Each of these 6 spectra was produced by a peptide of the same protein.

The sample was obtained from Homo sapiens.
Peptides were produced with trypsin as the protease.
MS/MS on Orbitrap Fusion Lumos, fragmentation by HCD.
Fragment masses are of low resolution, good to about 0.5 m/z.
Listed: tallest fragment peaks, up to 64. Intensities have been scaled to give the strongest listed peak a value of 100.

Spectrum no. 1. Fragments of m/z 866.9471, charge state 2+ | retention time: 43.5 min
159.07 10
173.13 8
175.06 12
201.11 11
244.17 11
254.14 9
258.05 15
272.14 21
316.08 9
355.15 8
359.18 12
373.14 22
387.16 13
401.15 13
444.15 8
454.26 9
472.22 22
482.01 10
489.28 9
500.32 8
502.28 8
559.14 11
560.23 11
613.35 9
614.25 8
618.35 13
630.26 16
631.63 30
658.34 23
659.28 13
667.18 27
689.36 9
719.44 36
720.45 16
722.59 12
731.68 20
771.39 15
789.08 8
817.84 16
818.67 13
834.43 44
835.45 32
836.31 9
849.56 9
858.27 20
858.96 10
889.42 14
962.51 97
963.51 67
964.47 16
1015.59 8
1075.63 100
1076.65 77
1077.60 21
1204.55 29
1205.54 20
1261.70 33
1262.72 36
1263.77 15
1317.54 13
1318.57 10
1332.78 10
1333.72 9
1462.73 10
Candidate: VGDEAWIKDTTGTALR, probability 99%
Fragment matches: 159.07 (imm W) | 175.06 (y1) | 244.17 (a3) | 254.14 (b3-H2O) | 272.14 (b3) | 359.18 (y3) | 373.14 (a4) | 401.15 (b4) | 444.15 (a5) | 454.26 (b5-H2O) | 472.22 (b5) | 482.01 (y9++) | 500.32 (y5-NH3) | 618.35 (y6) | 630.26 (a6) | 631.63 (y11++) | 658.34 (b6) | 659.28 (b6 13C) | 719.44 (y7) | 720.45 (y7 13C) | 731.68 (y13++) | 771.39 (b7) | 789.08 (y14++) | 834.43 (y8) | 962.51 (y9) | 963.51 (y9 13C) | 1075.63 (y10) | 1076.65 (y10 13C) | 1261.70 (y11) | 1332.78 (y12) | 1333.72 (y12 13C)

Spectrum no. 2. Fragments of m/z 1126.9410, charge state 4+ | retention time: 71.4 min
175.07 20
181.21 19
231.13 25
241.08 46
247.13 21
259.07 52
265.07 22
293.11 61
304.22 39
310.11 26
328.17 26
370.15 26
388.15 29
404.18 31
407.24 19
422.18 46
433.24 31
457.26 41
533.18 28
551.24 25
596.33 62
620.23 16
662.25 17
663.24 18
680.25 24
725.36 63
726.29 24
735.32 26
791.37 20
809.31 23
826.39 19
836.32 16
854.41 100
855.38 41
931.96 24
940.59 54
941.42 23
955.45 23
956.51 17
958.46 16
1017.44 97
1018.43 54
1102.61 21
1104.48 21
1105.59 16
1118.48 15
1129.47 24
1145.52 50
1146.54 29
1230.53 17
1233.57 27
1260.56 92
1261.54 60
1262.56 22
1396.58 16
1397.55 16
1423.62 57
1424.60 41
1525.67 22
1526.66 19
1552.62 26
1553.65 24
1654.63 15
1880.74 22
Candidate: EEEYEEYEEYDYKEFEEYEPTEEYDQYEEYEER, probability 99%
Fragment matches: 175.07 (y1) | 231.13 (a2) | 241.08 (b2-H2O) | 259.07 (b2) | 304.22 (y2) | 370.15 (b3-H2O) | 388.15 (b3) | 433.24 (y3) | 533.18 (b4-H2O) | 551.24 (b4) | 596.33 (y4) | 662.25 (b5-H2O) | 663.24 (b5-NH3) | 680.25 (b5) | 725.36 (y5) | 726.29 (y5 13C) | 791.37 (b6-H2O) | 809.31 (b6) | 836.32 (y6-H2O or b12++) | 854.41 (y6) | 855.38 (y6 13C) | 940.59 (y14++) | 1017.44 (y7) | 1018.43 (y7 13C) | 1145.52 (y8) | 1146.54 (y8 13C) | 1230.53 (b9) | 1260.56 (y9) | 1261.54 (y9 13C) | 1423.62 (y10) | 1424.60 (y10 13C) | 1552.62 (y11) | 1553.65 (y11 13C) | 1654.63 (b12-NH3)

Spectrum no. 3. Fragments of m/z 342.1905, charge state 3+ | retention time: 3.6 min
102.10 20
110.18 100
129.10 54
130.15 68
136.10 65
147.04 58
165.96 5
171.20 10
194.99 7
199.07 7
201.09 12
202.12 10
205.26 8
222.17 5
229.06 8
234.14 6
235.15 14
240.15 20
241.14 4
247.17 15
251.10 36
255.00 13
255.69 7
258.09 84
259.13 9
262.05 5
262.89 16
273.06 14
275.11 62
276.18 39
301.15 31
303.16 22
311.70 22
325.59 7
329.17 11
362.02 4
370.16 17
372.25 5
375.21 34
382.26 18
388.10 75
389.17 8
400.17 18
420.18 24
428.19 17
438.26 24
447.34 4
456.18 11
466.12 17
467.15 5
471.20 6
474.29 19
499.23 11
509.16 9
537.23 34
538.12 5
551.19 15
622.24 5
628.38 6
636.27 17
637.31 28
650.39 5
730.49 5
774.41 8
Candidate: IHHYVVEK, probability 99%
Fragment matches: 110.18 (imm H) | 129.10 (y1-H2O) | 136.10 (imm Y) | 147.04 (y1) | 251.10 (b2) | 325.59 (b5++) | 370.16 (b3-H2O) | 375.21 (y3) | 388.10 (b3 or y6++) | 447.34 (y7-H2O++) | 456.18 (y7++) | 474.29 (y4) | 551.19 (b4) | 637.31 (y5) | 650.39 (b5) | 774.41 (y6)

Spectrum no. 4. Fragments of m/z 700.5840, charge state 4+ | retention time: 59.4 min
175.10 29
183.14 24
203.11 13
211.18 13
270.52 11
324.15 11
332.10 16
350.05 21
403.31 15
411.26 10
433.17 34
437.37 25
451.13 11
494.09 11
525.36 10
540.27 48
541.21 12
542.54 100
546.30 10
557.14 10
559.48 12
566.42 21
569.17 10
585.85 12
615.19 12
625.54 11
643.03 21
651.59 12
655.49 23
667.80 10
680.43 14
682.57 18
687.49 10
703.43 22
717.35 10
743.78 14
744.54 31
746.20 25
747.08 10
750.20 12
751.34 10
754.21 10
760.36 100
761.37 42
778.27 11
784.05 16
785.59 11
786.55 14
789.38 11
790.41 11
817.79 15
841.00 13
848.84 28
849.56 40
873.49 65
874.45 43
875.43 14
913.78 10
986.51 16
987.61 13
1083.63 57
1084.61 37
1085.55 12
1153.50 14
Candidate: DSM(+15.99)TISWHEPLSDGGSPILGYHVER, probability 99%
Fragment matches: 175.10 (y1) | 203.11 (b2) | 332.10 (b3-H2O) | 350.05 (b3) | 403.31 (y3) | 433.17 (b4-H2O) | 437.37 (y7++) | 451.13 (b4) | 540.27 (y4) | 541.21 (y4 13C) | 542.54 (y9++) | 585.85 (y10++) | 643.03 (y12++) | 703.43 (y5) | 717.35 (y19+++) | 743.78 (y14++) | 760.36 (y6) | 761.37 (y6 13C) | 784.05 (y21+++) | 848.84 (y16++) | 873.49 (y7) | 874.45 (y7 13C) | 913.78 (y17++) | 986.51 (y8) | 987.61 (y8 13C) | 1083.63 (y9) | 1084.61 (y9 13C)

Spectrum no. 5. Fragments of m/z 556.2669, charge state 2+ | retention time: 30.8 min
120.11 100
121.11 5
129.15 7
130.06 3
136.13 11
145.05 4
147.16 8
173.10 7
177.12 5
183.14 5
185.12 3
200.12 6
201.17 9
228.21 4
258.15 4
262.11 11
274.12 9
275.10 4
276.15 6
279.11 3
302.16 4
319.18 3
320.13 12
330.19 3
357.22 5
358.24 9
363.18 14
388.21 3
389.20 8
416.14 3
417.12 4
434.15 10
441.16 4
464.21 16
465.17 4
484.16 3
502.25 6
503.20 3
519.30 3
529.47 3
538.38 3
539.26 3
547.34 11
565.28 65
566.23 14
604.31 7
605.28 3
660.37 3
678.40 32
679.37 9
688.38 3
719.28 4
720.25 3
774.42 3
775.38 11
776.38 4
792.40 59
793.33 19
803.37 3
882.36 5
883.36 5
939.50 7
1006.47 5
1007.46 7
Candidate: DGFNITTSEK, probability 99%
Fragment matches: 120.11 (imm F) | 129.15 (y1-H2O) | 145.05 (a2) | 147.16 (y1) | 173.10 (b2) | 258.15 (y2-H2O) | 274.12 (y5-H2O++) | 276.15 (y2) | 302.16 (b3-H2O) | 320.13 (b3) | 363.18 (y3) | 416.14 (b4-H2O) | 417.12 (b4-NH3) | 434.15 (b4) | 464.21 (y4) | 465.17 (y4 13C) | 519.30 (a5) | 565.28 (y5) | 566.23 (y5 13C) | 660.37 (y6-H2O) | 678.40 (y6) | 679.37 (y6 13C) | 774.42 (y7-H2O) | 775.38 (y7-NH3) | 776.38 (y7-NH3 13C) | 792.40 (y7) | 793.33 (y7 13C) | 939.50 (y8)

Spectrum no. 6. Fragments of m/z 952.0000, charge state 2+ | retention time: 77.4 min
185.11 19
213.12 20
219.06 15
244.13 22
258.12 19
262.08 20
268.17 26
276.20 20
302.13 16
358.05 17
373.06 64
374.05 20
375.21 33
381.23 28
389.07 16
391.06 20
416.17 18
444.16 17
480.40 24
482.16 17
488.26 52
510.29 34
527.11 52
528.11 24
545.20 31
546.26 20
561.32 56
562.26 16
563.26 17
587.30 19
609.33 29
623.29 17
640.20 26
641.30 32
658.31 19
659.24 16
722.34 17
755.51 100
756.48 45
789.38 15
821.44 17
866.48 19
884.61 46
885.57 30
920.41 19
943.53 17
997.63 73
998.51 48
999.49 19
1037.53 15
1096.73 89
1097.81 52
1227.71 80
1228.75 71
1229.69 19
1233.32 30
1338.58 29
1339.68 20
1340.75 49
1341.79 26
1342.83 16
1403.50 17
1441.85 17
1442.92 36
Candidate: ENM(+15.99)ATLMVLEPAVIVEK, probability 99%
Fragment matches: 244.13 (b2) | 258.12 (y2-H2O) | 276.20 (y2) | 373.06 (b3-H2O) | 375.21 (y3) | 391.06 (b3) | 444.16 (b4-H2O) | 488.26 (y4) | 545.20 (b5-H2O) | 563.26 (b5) | 587.30 (y5) | 658.31 (b6-H2O) | 755.51 (y7) | 756.48 (y7 13C) | 789.38 (b7-H2O) | 866.48 (y8-H2O) | 884.61 (y8) | 885.57 (y8 13C) | 997.63 (y9) | 998.51 (y9 13C) | 1096.73 (y10) | 1097.81 (y10 13C) | 1227.71 (y11) | 1228.75 (y11 13C) | 1340.75 (y12) | 1341.79 (y12 13C) | 1441.85 (y13)

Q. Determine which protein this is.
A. Titin (TTN, Q8WZ42).